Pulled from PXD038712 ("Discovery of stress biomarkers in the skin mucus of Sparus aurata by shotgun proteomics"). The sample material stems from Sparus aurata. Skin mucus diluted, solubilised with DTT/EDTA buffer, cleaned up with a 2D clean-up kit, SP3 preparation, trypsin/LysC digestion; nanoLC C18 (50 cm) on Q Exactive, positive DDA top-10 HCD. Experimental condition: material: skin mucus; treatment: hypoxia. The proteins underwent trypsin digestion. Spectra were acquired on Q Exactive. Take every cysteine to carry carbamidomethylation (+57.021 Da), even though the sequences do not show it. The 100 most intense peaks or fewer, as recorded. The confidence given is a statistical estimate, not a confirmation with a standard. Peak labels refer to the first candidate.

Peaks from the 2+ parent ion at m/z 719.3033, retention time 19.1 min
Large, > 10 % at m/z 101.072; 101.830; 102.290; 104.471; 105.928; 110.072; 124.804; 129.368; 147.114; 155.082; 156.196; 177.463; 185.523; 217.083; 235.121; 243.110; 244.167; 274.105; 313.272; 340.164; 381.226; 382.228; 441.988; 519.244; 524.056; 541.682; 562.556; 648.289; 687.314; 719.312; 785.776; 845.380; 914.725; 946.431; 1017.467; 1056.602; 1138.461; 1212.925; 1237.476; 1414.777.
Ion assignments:
mz,ion
147.114,y1
381.226,y3
845.380,y7
946.431,y8
1017.467,y9
217.083,b2
274.105,b3
110.072,immonium H
382.228,y3 isotope
Rank 1: TDGM[Oxidation]ATGYEDPHK 0.99
Molecular formula: C59H88N16O24S | Error: +2.9 ppm | Share of listed intensity explained: 35% | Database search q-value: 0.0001 | Residues the ladder does not order: T1-D2, G7-D10, P11-H12